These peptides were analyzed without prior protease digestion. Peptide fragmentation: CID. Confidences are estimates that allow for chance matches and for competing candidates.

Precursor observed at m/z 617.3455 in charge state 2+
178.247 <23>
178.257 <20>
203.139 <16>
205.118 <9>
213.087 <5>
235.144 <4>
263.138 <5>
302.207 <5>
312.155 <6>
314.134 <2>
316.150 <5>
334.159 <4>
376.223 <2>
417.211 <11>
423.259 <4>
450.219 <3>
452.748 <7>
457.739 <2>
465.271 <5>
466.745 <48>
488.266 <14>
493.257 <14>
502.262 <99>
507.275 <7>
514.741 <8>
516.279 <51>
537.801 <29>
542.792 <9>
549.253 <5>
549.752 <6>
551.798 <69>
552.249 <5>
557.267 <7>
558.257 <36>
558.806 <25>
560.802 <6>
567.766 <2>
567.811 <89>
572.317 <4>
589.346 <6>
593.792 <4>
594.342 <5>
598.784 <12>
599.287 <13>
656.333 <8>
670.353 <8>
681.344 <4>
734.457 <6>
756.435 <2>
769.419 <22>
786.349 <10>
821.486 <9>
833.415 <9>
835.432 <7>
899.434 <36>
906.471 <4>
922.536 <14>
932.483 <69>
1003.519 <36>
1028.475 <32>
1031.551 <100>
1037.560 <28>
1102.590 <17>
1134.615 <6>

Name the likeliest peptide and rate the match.
VPDTSRIYVAL
Chance of being right: 0.99

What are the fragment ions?
203.139 y2, 213.087 PD internal, 235.144 YV-CO internal, 263.138 YV internal, 302.207 y3, 312.155 b3, 314.134 PDT internal, 376.223 IYV internal, 457.739 b8-H2O^2+, 465.271 y4, 466.745 b8^2+, 507.275 b9-H2O^2+, 516.279 b9^2+, 542.792 b10-H2O^2+, 551.798 b10^2+, 557.267 PDTSR internal, 558.806 y10-H2O^2+, 567.811 y10^2+, 656.333 b6, 670.353 PDTSRI internal, 734.457 y6, 769.419 b7, 821.486 y7, 922.536 y8, 932.483 b8, 1031.551 b9, 1037.560 y9, 1102.590 b10, 1134.615 y10
Looks chimeric with: KM[+15.9949]FESFIESV/2 at m/z 616.80, with 205.118 y2, 334.159 y3, 552.249 b4, 681.344 y6, 786.349 b6, 899.434 b7, 1028.475 b8